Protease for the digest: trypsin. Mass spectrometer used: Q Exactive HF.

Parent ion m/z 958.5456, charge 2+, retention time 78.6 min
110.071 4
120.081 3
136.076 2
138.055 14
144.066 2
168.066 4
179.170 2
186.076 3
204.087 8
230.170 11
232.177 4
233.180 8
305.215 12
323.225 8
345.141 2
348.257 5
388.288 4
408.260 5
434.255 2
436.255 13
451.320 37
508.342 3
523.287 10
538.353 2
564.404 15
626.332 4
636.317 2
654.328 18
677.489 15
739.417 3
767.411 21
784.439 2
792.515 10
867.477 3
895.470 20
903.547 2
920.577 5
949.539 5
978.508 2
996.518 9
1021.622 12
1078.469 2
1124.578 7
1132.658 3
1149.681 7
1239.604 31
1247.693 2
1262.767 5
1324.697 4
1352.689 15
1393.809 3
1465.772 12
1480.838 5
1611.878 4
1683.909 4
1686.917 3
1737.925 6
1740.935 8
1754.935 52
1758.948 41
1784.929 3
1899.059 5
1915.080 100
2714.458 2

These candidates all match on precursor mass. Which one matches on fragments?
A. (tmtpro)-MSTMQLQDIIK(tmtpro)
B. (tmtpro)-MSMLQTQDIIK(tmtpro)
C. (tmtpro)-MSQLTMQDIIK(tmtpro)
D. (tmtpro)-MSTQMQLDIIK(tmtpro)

B - (tmtpro)-MSMLQTQDIIK(tmtpro).

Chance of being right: 0.99
What each peak is:
y1: 451.320
b8: 1239.604
b4: 767.411
b5: 895.470
b3: 654.328
y3: 677.489
b9: 1352.689
y2: 564.404
b1: 436.255
y6: 1021.622
cleaved tag: 305.215
b10: 1465.772
b2: 523.287
y4: 792.515
b6: 996.518
y7: 1149.681
b7: 1124.578
y5: 920.577
y10: 1480.838
y8: 1262.767
a1: 408.260
p-H2O^2: 949.539
a3: 626.332
a9: 1324.697
y7-NH3: 1132.658
a4: 739.417
a5: 867.477
y9: 1393.809
b3-H2O: 636.317
b6-H2O: 978.508
internal TQD: 345.141
y5-NH3: 903.547